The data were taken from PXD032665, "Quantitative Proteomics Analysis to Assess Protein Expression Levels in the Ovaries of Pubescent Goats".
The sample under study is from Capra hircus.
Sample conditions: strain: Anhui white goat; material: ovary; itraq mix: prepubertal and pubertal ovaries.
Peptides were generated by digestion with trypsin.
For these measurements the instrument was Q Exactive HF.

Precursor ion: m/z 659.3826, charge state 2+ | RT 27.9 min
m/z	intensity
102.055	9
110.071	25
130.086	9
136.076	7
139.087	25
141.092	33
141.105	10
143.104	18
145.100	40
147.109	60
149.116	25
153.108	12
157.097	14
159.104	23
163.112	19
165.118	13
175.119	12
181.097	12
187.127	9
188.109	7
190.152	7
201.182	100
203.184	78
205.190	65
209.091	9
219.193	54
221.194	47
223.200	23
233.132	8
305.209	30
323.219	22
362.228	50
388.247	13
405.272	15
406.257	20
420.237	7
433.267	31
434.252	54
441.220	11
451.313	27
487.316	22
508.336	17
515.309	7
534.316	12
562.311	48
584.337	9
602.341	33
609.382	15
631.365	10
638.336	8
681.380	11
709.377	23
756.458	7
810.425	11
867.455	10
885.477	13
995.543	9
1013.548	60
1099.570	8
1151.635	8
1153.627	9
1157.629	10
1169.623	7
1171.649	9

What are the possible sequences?
[+304.2054]-GAEFTGK[+304.2054] [very high, 99%]

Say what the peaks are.
ion	m/z
y5-H2O++	434.252
b1+	362.228
b3+	562.311
b2+	433.267
tag ion	305.209
y1+	451.313
b4+	709.377
y2+	508.336
y3+	609.382
a2+	405.272
y5+	885.477
a3+	534.316
a4+	681.380
b5+	810.425
b6+	867.455
Imm-E	102.055
y4+	756.458

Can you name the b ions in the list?
b1, b2, b3, b4, b5 and b6.

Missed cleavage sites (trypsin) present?
No, none.

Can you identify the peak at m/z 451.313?
Identity of m/z 451.313: y1+ - the last residue (K), charge 1+.